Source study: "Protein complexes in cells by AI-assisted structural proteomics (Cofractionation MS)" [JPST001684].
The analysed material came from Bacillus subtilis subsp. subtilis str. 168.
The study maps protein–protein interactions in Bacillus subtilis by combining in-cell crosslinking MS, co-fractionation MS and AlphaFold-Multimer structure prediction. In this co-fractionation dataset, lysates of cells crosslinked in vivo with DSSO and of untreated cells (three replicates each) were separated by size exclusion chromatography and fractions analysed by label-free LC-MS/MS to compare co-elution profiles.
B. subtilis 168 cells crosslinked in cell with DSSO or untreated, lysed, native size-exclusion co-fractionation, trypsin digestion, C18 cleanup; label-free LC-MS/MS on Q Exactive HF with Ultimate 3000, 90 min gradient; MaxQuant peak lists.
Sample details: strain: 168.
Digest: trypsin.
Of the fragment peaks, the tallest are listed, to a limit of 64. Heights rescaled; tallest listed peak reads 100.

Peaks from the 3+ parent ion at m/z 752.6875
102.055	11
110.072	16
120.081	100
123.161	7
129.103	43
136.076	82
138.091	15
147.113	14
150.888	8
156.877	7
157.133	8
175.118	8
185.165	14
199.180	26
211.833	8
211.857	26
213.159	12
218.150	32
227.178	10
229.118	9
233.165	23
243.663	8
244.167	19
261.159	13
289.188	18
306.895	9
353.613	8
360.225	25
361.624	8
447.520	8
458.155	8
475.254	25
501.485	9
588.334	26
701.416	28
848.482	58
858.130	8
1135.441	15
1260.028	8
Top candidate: unidentified